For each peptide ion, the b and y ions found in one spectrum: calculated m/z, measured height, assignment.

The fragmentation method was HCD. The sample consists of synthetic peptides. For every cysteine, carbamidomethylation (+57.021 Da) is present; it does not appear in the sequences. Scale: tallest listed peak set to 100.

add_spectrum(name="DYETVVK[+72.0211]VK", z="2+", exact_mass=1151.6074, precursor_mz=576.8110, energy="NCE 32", peaks=[(907.4407, 5, "b7+"), (874.5244, 76, "y7+"), (745.4818, 100, "y6+"), (707.3246, 2, "b6+"), (644.4341, 38, "y5+"), (608.2562, 1, "b5+"), (545.3657, 59, "y4+"), (509.1878, 15, "b4+"), (454.2240, 7, "b7++"), (446.2973, 49, "y3+"), (408.1401, 14, "b3+"), (279.0975, 76, "b2+"), (273.1865, 3, "y4++"), (246.1812, 25, "y2+"), (147.1128, 50, "y1+")])

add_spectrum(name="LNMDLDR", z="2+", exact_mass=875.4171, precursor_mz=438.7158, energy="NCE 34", peaks=[(763.3403, 51, "y6+"), (649.2974, 63, "y5+"), (518.2569, 42, "y4+"), (403.2299, 71, "y3+"), (290.1459, 11, "y2+"), (228.1343, 32, "b2+"), (175.1190, 100, "y1+")])

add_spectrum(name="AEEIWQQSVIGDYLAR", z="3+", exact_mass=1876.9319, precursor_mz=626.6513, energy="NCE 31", peaks=[(1356.6431, 1, "b12+"), (1249.6536, 4, "y11+"), (1121.5950, 7, "y10+"), (1071.5105, 2, "b9+"), (993.5364, 12, "y9+"), (972.4421, 4, "b8+"), (906.5043, 16, "y8+"), (885.4101, 6, "b7+"), (839.4334, 1, "y14++"), (807.4359, 85, "y7+"), (757.3515, 5, "b6+"), (694.3519, 100, "y6+"), (637.3304, 12, "y5+"), (629.2930, 7, "b5+"), (522.3035, 36, "y4+"), (497.2718, 2, "y9++"), (443.2137, 26, "b4+"), (404.2216, 8, "y7++"), (359.2401, 6, "y3+"), (330.1296, 41, "b3+"), (319.1689, 1, "y5++"), (261.6554, 1, "y4++"), (246.1561, 10, "y2+"), (201.0870, 42, "b2+"), (175.1190, 14, "y1+")])

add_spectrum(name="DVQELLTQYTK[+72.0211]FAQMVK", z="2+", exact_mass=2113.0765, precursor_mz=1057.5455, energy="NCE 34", peaks=[(1529.8032, 28, "y12+"), (1416.7191, 65, "y11+"), (1315.6715, 23, "y10+"), (1187.6129, 42, "y9+"), (1024.5496, 33, "y8+"), (923.5019, 20, "y7+"), (799.4196, 13, "b7+"), (723.3858, 32, "y6+"), (698.3719, 18, "b6+"), (585.2878, 32, "b5+"), (576.3174, 38, "y5+"), (505.2803, 17, "y4+"), (472.2038, 100, "b4+"), (377.2217, 19, "y3+"), (343.1612, 69, "b3+"), (246.1812, 13, "y2+"), (215.1026, 24, "b2+"), (147.1128, 27, "y1+")])

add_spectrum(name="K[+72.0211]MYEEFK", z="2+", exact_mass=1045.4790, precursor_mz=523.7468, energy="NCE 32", peaks=[(846.3702, 50, "y6+"), (753.3124, 1, "b5+"), (715.3297, 100, "y5+"), (624.2698, 8, "b4+"), (552.2664, 17, "y4+"), (495.2272, 18, "b3+"), (450.6940, 1, "b6++"), (423.6888, 1, "y6++"), (423.2238, 19, "y3+"), (358.1685, 2, "y5++"), (332.1638, 19, "b2+"), (294.1812, 57, "y2+"), (147.1128, 45, "y1+")])

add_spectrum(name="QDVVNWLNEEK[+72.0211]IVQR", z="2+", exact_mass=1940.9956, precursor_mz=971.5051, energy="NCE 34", peaks=[(1813.9443, 2, "y14+"), (1698.9174, 3, "y13+"), (1599.8489, 29, "y12+"), (1500.7805, 75, "y11+"), (1386.7375, 52, "y10+"), (1200.6583, 92, "y9+"), (1098.5215, 6, "b9+"), (1087.5742, 100, "y8+"), (973.5313, 21, "y7+"), (844.4887, 23, "y6+"), (742.3519, 2, "b6+"), (715.4461, 25, "y5+"), (556.2725, 6, "b5+"), (515.3300, 19, "y4+"), (442.2296, 8, "b4+"), (402.2459, 26, "y3+"), (343.1612, 67, "b3+"), (303.1775, 34, "y2+"), (244.0928, 52, "b2+"), (175.1190, 30, "y1+")])

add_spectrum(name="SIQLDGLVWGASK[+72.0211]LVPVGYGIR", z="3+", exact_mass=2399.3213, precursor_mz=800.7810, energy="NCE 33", peaks=[(1388.7897, 4, "y13+"), (1260.7311, 8, "y11+"), (1173.6990, 3, "y10+"), (1012.5462, 3, "b9+"), (973.5829, 20, "y9+"), (860.4988, 26, "y8+"), (826.4669, 4, "b8+"), (761.4304, 100, "y7+"), (727.3985, 8, "b7+"), (664.3777, 7, "y6+"), (565.3093, 13, "y5+"), (430.7531, 3, "y8++"), (381.2189, 10, "y7++"), (329.1819, 15, "b3+"), (201.1234, 12, "b2+"), (175.1190, 14, "y1+")])

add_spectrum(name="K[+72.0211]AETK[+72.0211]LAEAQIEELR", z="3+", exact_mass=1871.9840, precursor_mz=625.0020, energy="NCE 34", peaks=[(1058.5476, 38, "y9+"), (1015.5306, 14, "b8+"), (987.5106, 58, "y8+"), (886.4880, 13, "b7+"), (858.4680, 83, "y7+"), (815.4509, 39, "b6+"), (787.4308, 61, "y6+"), (702.3668, 56, "b5+"), (659.3723, 72, "y5+"), (546.2882, 100, "y4+"), (502.2508, 19, "b4+"), (494.2589, 13, "y8++"), (417.2456, 41, "y3+"), (401.2031, 24, "b3+"), (351.6871, 20, "b5++"), (288.2030, 40, "y2+"), (272.1605, 14, "b2+"), (175.1190, 96, "y1+")])

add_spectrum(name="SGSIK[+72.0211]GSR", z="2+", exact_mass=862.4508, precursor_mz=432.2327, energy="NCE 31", peaks=[(776.4261, 10, "y7+"), (719.4046, 25, "y6+"), (689.3464, 2, "b7+"), (632.3726, 28, "y5+"), (602.3144, 2, "b6+"), (545.2930, 5, "b5+"), (519.2885, 100, "y4+"), (388.7167, 5, "y7++"), (360.2060, 27, "y6++"), (345.1768, 5, "b4+"), (319.1725, 77, "y3+"), (316.6899, 12, "y5++"), (301.6609, 1, "b6++"), (262.1510, 13, "y2+"), (260.1479, 10, "y4++"), (232.0928, 26, "b3+"), (175.1190, 45, "y1+"), (145.0608, 35, "b2+")])